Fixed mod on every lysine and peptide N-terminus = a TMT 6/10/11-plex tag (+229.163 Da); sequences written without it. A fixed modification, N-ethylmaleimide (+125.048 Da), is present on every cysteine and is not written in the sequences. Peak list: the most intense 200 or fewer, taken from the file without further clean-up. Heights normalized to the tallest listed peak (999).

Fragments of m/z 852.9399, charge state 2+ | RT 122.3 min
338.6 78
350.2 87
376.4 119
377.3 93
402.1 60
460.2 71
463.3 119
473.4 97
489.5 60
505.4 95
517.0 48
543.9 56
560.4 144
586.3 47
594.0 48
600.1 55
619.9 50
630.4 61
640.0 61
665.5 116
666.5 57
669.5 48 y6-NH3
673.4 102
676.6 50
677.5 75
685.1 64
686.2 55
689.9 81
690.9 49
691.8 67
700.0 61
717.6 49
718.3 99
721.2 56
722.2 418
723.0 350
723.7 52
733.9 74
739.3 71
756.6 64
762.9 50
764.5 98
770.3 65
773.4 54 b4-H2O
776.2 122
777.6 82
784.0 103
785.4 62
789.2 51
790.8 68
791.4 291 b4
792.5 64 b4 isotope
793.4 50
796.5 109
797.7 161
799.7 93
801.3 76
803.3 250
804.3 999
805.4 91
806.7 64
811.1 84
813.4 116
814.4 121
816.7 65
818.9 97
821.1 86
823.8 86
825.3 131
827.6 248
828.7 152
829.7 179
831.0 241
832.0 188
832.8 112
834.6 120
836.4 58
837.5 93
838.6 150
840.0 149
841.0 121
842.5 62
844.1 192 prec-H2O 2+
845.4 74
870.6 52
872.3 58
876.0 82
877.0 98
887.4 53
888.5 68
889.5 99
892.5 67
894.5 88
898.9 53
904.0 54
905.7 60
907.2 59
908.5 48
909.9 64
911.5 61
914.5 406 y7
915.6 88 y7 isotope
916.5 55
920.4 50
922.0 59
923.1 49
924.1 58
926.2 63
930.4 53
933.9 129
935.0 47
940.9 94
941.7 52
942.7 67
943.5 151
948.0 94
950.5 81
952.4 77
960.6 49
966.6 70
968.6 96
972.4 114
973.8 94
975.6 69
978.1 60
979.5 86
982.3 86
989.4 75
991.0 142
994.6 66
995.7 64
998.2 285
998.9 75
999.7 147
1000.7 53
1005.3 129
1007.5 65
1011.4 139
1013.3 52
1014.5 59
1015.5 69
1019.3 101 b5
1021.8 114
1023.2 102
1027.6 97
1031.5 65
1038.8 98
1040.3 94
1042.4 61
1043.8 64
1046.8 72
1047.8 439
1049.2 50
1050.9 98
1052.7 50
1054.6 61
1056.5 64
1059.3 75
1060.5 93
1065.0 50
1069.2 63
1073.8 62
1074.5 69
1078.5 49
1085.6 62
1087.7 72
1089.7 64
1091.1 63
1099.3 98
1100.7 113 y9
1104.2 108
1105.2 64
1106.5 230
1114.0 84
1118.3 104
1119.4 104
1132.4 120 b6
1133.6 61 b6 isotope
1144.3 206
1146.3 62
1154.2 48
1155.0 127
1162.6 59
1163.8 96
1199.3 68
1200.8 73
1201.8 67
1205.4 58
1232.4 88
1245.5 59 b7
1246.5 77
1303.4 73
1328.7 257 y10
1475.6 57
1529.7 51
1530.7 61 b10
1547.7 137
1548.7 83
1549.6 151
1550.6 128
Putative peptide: FCADCIITALR
Chance of being right: 90%
Monoisotopic mass: 1703.8578 Da; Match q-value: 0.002; Protein match: E3 ubiquitin-protein ligase RING2 (Rnf2, Q9CQJ4); Location: 71-81; Organism: Mus musculus

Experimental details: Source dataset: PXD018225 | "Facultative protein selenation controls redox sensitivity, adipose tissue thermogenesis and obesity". Sample from Mus musculus. The digest was prepared with trypsin. MS instrument: LTQ Orbitrap Velos | fragmentation: CID. Fragments were measured at unit resolution, so match them within 0.5 m/z.